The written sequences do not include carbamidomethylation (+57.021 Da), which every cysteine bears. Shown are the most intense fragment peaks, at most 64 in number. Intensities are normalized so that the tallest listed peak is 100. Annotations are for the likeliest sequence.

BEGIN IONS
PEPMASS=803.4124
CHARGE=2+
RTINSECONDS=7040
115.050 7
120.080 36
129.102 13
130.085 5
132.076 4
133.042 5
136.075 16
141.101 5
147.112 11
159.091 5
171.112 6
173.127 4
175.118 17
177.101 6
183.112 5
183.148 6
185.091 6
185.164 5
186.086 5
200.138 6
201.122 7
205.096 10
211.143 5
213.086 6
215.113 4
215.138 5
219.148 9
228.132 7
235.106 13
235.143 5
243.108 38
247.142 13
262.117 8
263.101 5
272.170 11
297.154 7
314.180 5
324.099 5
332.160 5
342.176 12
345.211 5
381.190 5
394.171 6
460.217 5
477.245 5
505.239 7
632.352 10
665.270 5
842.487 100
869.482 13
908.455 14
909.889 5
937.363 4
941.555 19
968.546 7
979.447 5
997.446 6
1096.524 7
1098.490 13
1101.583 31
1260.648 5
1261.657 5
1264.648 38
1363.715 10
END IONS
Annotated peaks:
b2+: 115.05
imm C(cam): 133.04
imm Y: 136.08
int IG: 171.11
y1+: 175.12
int PI-CO: 183.15
int GQ: 186.09
int QV-CO: 200.14
int PI: 211.14
a3+: 215.11
int QV: 228.13
b3+: 243.11
a4+: 314.18
int YC: 324.10
b4+: 342.18
a5+: 477.25
b5+: 505.24
y6+: 632.35
b6+: 665.27
y8+: 842.49
y9+: 941.56
y10+: 1101.58
y11+: 1264.65
y12+: 1363.72
Top hit: GGQVYCVPIGGMLVR [near certain, 99%]
Molecular formula: C70H116N20O19S2 | Precursor mass error: -4.0 ppm | Explained intensity: 54% | Bond coverage: 8 of 14 | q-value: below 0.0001 | Residues the ladder does not order: P8-I9, G10-V14

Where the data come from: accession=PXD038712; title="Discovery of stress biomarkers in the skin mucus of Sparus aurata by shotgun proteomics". In terms of species, the sample is from Sparus aurata. The sample: material: skin mucus; treatment: hypoxia. Protein cleavage by trypsin. Spectra were acquired on Q Exactive.